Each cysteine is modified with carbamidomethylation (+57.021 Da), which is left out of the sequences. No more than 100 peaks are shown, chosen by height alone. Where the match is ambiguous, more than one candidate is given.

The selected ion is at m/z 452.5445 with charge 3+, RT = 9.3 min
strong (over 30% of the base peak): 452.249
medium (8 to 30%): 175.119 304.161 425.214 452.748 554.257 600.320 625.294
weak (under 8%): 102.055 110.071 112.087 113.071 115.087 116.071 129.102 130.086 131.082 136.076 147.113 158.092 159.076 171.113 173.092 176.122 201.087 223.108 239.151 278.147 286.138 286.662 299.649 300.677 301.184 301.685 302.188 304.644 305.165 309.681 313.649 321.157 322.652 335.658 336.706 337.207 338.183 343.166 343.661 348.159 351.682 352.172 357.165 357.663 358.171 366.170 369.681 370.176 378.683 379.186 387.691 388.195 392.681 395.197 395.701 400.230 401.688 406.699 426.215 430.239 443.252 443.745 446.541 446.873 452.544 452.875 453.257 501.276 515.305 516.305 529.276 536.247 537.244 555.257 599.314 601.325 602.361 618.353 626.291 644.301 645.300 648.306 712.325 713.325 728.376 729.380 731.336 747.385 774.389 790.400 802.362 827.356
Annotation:
- y_1 +R, 175.12
- y_2 +Y, 338.18
- y_3 +S, 425.21
- y_4 +E, 554.26
- y_5 +A, 625.29
- y_6 +S, 712.33
- y_7 +D, 827.36
- b_3 +RKD, 400.23
- b_4 +E, 529.28
- b_5 +D, 644.30
- b_5++, 322.65
- b_6 +S, 731.34
- b_6++, 366.17
- b_7 +A, 802.36
- b_7++, 401.69
- y_1-NH3, 158.09
- y_2-NH3, 321.16
- y_4-H2O, 536.25
- b_5-H2O++, 313.65
- b_6-H2O++, 357.17
- b_7-H2O++, 392.68
- a_4, 501.28
- p-H2O+++, 446.54
- p+++, 452.54
- internal SA-CO, 131.08
- internal SA, 159.08
- internal AE-CO, 173.09
- internal AE, 201.09
- imm E, 102.06
- imm R-NH3, 112.09
- imm Y, 136.08
- y_1 13C, 176.12
- b_6-H2O++ 13C, 357.66
- y_3 13C, 426.22
- p-H2O+++ 13C, 446.87
- p+++ 13C, 452.88
- y_4 13C, 555.26
- b_5 13C, 645.30
- y_6 13C, 713.33
Peptide candidates:
1. RKDEDSAESYR | near certain, 99%
Formula: C54H86N18O23
Monoisotopic mass: 1354.6113 Da
Bond coverage: 8 of 10
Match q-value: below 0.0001
Measured neutral mass: 1354.612 Da

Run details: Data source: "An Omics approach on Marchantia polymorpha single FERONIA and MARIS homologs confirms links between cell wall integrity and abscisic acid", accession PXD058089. Origin (species): Marchantia polymorpha. Recorded for this sample: run type: fraction series; material: thallus with rhizoids; pooled conditions: Tak-1, Tak-2, Mpfer-1, Mpmri-1; extract: strong cation exchange fractionation; fraction: SCX fraction 8. Digested with trypsin. The fragmentation method was HCD, and the measurements were made on Q Exactive Plus.